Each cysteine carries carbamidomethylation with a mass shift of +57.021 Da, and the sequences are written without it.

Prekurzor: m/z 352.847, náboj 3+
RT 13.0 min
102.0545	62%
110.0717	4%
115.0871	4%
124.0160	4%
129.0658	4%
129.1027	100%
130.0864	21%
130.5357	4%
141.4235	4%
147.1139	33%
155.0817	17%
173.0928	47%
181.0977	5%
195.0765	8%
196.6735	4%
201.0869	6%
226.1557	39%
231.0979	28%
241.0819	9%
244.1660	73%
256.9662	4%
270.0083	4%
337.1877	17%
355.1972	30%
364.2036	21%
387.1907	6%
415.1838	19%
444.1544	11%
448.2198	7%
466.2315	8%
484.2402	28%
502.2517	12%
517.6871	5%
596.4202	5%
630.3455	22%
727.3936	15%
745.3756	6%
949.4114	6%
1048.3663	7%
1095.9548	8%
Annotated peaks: 147.1139 y_1+ +K, 244.1660 y_2+ +P, 502.2517 y_4+ +EE, 630.3455 y_5+ +K, 727.3936 y_6+ +P, 364.2036 y_6++, 201.0869 b_2+ +AE, 129.1027 y_1-H2O+, 130.0864 y_1-NH3+, 226.1557 y_2-H2O+, 355.1972 y_3-H2O+, 484.2402 y_4-H2O+, 173.0928 a_2+, 387.1907 KEE internal, 102.0545 immonium E
Suggested sequence: AEEPKEEPK
Confidence: 99%
Close rivals: none found
PTMs: none; Chemical formula: C45H73N11O18; Calculated monoisotopic mass: 1055.5135 Da; Share of listed intensity explained: 72%; Backbone bonds with an ion: 6 of 8; Source protein: Sec translocon accessory complex subunit YajC (yajC, A0A0B7GY68); Location: 126-134; Order not fixed by the main ion series: A1-E2

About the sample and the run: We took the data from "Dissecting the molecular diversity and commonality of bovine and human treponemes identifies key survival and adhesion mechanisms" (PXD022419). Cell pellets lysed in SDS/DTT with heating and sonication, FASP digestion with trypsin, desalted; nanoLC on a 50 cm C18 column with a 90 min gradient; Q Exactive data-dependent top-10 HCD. Digestion: trypsin. The instrument used was Q Exactive.